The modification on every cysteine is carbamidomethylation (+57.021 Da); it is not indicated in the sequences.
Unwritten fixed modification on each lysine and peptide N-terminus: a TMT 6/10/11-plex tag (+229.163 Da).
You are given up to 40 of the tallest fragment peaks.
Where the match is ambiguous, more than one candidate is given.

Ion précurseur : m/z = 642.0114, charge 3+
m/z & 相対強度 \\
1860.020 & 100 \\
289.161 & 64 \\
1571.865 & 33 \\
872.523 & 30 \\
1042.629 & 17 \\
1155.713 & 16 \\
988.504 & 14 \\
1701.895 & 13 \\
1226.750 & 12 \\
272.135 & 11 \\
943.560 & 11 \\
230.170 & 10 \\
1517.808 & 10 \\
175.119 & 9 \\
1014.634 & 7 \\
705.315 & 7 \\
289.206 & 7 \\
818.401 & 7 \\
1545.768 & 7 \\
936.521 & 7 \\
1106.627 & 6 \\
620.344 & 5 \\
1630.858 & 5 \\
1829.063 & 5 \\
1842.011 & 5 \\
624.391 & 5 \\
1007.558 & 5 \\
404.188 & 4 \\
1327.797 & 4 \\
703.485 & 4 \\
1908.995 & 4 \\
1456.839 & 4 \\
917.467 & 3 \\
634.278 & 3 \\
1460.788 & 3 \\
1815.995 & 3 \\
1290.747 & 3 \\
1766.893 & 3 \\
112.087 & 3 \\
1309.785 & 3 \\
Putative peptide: SM[+15.9949]KDAVLATEDNR (secure)
PTMs: oxidation on M2
Formula: C74[13C]8H140N20[15N]2O28S
Bond coverage: 9 of 12
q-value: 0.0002
Order taken from the database: S1-M2, K3-D4, T9-E10
Annotated peaks:
y1: 175.12
y2: 289.16
y3: 404.19
y5: 634.28
y6: 705.32
y7: 818.40
y8: 917.47
y9: 988.50
y11: 1460.79
b4: 936.52
b5: 1007.56
b6: 1106.63
b8: 1290.75
y2-NH3: 272.14
b4-CH4SO: 872.52
b5-CH4SO: 943.56
b6-CH4SO: 1042.63
b7-CH4SO: 1155.71
b8-CH4SO: 1226.75
b9-CH4SO: 1327.80
b10-CH4SO: 1456.84
b11-CH4SO: 1571.87
a1: 289.21
imm. R-NH3: 112.09
tag ion: 230.17

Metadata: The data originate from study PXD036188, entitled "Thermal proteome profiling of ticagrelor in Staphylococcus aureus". The sample derives from Staphylococcus aureus. Sample details: tmt mix: ticagrelor doses and temperatures (2D thermal proteome profiling). Protease used: trypsin. Measurements were performed with Q Exactive as the instrument.